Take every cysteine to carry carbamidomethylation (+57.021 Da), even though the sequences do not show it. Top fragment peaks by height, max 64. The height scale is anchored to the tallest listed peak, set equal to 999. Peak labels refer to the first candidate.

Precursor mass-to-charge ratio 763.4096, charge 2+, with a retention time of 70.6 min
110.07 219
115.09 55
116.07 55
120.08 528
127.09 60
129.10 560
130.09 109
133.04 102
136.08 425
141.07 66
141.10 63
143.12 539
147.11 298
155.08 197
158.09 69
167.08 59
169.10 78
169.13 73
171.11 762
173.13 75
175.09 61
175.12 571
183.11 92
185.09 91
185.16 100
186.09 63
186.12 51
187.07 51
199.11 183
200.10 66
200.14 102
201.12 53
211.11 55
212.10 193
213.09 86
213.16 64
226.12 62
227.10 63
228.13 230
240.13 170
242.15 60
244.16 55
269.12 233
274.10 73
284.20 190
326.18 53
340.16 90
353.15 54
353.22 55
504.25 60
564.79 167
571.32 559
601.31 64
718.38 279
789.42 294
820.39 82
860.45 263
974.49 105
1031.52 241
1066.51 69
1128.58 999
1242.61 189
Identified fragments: 175.12: y1; 571.32: y5; 718.38: y6; 789.42: y7; 860.45: y8; 974.49: y9; 1031.52: y10; 1128.58: y11; 564.79: y11^2; 1242.61: y12; 171.11: b2; 284.20: b3; 158.09: y1-NH3; 143.12: a2; 127.09: PG-CO internal; 141.10: PA-CO internal; 155.08: PG internal; 169.10: PA internal; 185.16: VL-CO internal; 186.09: NA internal; 200.14: LN-CO internal; 212.10: NP internal; 213.16: VL internal; 228.13: LN internal; 269.12: NPG internal; 340.16: PGNA internal; 120.08: immonium F
Putative peptide: AVLNPGNAAFPALDR (0.99)
PTMs: none
Precursor error: -0.1 ppm
Matched intensity: 66%
Bond coverage: 10 of 14
From protein: Clp R domain-containing protein (PANT1444_LOCUS13541, A0A7S0HT39)
Organism: Phaeocystis antarctica

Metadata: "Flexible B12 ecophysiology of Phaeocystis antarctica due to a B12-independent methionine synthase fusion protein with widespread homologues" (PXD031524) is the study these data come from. Sample species: Phaeocystis antarctica. Tryptic digests of culture proteins; trap and C18 reverse-phase nano-LC (140 min gradient) on a Q Exactive Orbitrap, data-dependent top-10 MS2, label-free. The peptides come from proteins digested with trypsin. The measurements were made on Q Exactive.